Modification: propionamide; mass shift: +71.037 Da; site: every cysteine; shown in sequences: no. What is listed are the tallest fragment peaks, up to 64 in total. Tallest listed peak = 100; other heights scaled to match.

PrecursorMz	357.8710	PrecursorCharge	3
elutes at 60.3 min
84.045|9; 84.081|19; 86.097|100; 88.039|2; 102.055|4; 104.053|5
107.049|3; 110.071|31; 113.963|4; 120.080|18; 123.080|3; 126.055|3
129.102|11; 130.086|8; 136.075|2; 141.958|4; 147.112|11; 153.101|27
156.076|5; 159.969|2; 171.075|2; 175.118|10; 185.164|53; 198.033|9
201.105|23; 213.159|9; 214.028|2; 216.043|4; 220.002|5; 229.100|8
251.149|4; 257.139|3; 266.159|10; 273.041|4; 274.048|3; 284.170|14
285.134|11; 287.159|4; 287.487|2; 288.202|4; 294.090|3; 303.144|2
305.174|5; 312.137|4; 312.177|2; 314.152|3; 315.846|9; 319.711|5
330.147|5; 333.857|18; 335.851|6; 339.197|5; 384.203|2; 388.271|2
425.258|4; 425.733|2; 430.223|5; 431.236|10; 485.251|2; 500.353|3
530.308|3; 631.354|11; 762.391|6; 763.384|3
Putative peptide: LVPMTVFHK - high, 99%
Calculated mass: 1070.5947 Da; Mass error: -3.3 ppm; Share of listed intensity explained: 67%; Bonds covered: 7 of 8; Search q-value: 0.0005; Protein's organism: Homo sapiens; Observed mass: 1070.591 Da
Peak annotations:
147.112  y1+
284.170  y2+
431.236  y3+
530.308  y4+
631.354  y5+
762.391  y6+
430.223  y7++
213.159  b2+
129.102  y1-H2O+
130.086  y1-NH3+
266.159  y2-H2O+
257.139  y4-NH3++
185.164  a2+
201.105  internal PM-CO
229.100  internal PM
285.134  internal FH
312.137  internal PMT-H2O
330.147  internal PMT
384.203  internal VFH
485.251  internal TVFH
84.081  imm. K-NH3
86.097  imm. L/I
104.053  imm. M
110.071  imm. H
120.080  imm. F

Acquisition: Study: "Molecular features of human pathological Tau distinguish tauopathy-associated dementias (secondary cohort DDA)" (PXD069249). The biological material was derived from Homo sapiens. Sample details: material: brain tissue, Brodmann area 39; extract: sarkosyl-insoluble fraction; clinical group: progressive supranuclear palsy. enzyme=trypsin. Setup: Q Exactive HF, HCD.